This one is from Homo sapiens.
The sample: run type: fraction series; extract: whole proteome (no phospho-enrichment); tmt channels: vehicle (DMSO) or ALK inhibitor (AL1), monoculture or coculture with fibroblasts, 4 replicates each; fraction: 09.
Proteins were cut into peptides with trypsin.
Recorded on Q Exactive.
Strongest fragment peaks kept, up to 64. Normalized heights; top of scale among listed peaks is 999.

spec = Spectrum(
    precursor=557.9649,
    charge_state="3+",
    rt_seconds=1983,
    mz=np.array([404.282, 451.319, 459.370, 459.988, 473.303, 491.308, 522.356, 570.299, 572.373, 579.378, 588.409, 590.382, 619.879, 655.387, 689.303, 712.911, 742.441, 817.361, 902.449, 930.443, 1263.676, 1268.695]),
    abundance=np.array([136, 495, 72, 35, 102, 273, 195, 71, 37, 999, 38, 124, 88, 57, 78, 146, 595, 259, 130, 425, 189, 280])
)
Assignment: SC[Carbamidomethyl]GEVRQIYGAK[TMTpro]
Certainty: firm
Modifications: carbamidomethylation on C2 and a TMTpro tag on K12
Calculated monoisotopic mass: 1670.8735 Da
Precursor error: -0.4 ppm
Explained intensity: 71%
Bond coverage: 8 of 11
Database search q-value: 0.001
Protein match: Glypican-1 (GPC1, P35052)
Location: 31-42
Ion assignments: y3 579.38, y4 742.44, y1 451.32, b8 930.44, b7 817.36, y2 522.36, y10^2 712.91, a8 902.45, y8^2 619.88, b6 689.30